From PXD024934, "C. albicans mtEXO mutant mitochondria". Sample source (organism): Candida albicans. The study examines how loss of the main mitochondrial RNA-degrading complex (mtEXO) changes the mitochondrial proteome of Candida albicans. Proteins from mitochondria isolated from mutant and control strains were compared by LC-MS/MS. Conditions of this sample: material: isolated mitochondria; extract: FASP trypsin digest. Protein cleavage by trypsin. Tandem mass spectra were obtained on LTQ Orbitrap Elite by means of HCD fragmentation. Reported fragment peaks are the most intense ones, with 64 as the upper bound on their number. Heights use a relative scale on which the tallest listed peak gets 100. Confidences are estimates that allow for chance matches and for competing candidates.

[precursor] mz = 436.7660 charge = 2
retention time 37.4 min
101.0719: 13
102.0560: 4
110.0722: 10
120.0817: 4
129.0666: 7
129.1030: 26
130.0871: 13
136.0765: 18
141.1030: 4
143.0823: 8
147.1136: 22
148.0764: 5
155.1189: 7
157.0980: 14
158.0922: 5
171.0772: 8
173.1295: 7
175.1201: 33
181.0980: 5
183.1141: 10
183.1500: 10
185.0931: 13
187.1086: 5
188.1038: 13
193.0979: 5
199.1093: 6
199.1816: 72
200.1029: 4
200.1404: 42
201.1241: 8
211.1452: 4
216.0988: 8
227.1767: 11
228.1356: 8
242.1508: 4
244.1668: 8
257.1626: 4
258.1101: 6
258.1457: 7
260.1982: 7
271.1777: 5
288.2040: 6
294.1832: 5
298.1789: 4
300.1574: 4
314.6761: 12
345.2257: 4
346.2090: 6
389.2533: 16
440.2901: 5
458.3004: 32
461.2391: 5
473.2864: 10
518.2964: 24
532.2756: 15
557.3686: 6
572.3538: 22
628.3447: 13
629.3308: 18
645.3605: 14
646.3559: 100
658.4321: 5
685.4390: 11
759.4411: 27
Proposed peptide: IIQETIR (confidence 0.50); else ILQETIR (confidence 0.50)
Annotated peaks under the best match: {"101.0719": "immonium Q", "102.0560": "immonium E", "158.0922": "y1-NH3+", "175.1201": "y1+", "199.1816": "a2+", "227.1767": "b2+", "242.1508": "int. IQ", "258.1101": "int. QE", "271.1777": "y2-NH3+", "288.2040": "y2+", "314.6761": "y5-H2O++", "389.2533": "y3+", "518.2964": "y4+", "628.3447": "y5-H2O+", "629.3308": "y5-NH3+", "646.3559": "y5+", "759.4411": "y6+"}